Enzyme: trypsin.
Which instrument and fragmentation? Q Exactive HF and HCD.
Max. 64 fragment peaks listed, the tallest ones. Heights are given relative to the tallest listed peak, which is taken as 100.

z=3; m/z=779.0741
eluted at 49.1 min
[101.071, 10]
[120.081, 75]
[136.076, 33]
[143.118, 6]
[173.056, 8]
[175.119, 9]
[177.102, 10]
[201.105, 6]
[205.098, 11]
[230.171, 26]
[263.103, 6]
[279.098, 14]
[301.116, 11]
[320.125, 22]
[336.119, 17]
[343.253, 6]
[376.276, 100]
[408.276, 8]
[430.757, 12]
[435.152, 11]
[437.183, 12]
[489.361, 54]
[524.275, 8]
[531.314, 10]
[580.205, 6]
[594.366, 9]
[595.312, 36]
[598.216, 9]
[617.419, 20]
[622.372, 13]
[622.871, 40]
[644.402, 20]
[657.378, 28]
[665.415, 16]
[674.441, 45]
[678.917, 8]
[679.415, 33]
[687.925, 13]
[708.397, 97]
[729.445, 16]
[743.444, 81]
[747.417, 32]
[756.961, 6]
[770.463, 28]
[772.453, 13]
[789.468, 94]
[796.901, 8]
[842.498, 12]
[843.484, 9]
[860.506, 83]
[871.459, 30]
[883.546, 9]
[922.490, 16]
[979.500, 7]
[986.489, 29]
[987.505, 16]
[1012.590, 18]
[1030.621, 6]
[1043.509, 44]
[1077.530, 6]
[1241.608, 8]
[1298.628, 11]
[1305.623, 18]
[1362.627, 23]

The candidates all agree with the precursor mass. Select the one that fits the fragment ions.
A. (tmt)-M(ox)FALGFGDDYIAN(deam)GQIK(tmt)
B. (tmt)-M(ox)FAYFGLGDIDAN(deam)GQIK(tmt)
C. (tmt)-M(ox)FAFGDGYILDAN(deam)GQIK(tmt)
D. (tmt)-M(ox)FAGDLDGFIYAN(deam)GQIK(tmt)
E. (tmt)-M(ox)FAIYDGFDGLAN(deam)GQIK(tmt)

Option E. Ion matches (b and y): 11 for A, 9 for B, 9 for C, 9 for D and 15 for E.

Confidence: 99%
Peak assignments:
101.071,Imm-Q
120.081,Imm-F
136.076,Imm-Y
173.056,internal DG
177.102,internal GF-CO
205.098,internal GF
230.171,tag ion
263.103,internal FD
279.098,internal YD
301.116,internal N(deam)GQ
320.125,internal DGF
336.119,internal YDG
376.276,y1
430.757,y6(2+)
435.152,internal DGFD
489.361,y2
524.275,b2
531.314,b3-CH4SO
595.312,b3
617.419,y3
644.402,b4-CH4SO
674.441,y4
708.397,b4
789.468,y5
843.484,y6-NH3
860.506,y6
871.459,b5
922.490,b6-CH4SO
986.489,b6
1030.621,y8
1043.509,b7
1241.608,b9-CH4SO
1298.628,b10-CH4SO
1362.627,b10